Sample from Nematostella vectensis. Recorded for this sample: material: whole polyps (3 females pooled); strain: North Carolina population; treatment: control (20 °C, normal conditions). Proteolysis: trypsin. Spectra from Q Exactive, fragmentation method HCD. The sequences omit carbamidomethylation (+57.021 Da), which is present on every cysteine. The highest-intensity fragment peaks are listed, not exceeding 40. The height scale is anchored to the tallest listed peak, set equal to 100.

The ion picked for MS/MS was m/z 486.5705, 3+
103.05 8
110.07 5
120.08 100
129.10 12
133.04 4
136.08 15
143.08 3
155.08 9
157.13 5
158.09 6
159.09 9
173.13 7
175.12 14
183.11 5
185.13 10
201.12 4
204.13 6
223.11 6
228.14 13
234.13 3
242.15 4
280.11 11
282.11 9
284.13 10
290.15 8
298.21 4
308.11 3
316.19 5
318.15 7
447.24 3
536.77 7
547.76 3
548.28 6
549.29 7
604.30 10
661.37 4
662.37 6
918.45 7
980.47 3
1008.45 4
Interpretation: INFDKYHPGYFG
Estimated confidence: 0.60
Measured neutral mass: 1456.690 Da
Peaks accounted for:
223.11,y(2) +FG
228.14,b(2) +IN
918.45,b(7)
536.77,b(9)++ +PG
155.08,internal PG
318.15,internal PGY
110.07,imm. H
120.08,imm. F
136.08,imm. Y